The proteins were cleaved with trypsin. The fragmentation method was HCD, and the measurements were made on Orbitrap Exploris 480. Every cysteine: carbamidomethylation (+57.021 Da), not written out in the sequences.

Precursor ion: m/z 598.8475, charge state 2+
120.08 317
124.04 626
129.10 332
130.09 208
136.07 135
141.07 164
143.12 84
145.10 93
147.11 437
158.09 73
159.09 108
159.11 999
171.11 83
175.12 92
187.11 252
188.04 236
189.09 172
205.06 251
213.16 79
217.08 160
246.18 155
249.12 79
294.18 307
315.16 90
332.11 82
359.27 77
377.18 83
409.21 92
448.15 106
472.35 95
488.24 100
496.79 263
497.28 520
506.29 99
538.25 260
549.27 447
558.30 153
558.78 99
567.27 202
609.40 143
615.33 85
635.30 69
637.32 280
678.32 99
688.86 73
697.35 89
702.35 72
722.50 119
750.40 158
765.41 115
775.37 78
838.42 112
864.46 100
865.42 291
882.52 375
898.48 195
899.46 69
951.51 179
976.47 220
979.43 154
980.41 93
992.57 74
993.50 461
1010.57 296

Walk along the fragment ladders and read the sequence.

The precursor at m/z 598.8475, charge 2+, has a neutral mass of 1195.680 Da.

Here is the y series, read from the C-terminus and starting from water plus a proton (19.018):
y1 147.11: +128.09 = K
y2 246.18: +99.07 = V
y3 359.27: +113.09 = L/I
y4 472.35: +113.08 = L/I
y5 609.40: +137.05 = H
y6 722.50: +113.10 = L/I
y7 882.52: +160.02 = C(+57.02)
y8 1010.57: +128.05 = Q
Gap between the last y ion and the whole peptide (MH+): 186.12 = a gap (could be S + V, in either order)

b ions: N-terminus first, starting mass one proton (1.007):
b2 187.11: +186.10 = a gap (could be S + V, in either order)
b3 315.16: +128.05 = Q
b? 838.42: +523.26 = a stretch that the mass alone does not identify
b? 951.51: +113.09 = L/I
Final b -> MH+ less water: 227.17 = a gap (could be K + V, in either order)

So far the sequence reads (186.10 Da)QCLHLLVK, with masses in place of the unread parts. Any L could be I.

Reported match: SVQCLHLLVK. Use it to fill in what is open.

186.10 = SV (calculated 186.100)
Whole peptide: calculated 1195.675 Da, measured 1195.680.

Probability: 99%
What each peak is: y1-H2O (129.10); y1-NH3 (130.09); y1 (147.11); a2 (159.11); b2 (187.11); y2 (246.18); b3 (315.16); y3 (359.27); y4 (472.35); y8-NH3²⁺ (497.28); y5 (609.40); y6 (722.50); b7 (838.42); y7 (882.52); b8 (951.51); y8 (1010.57)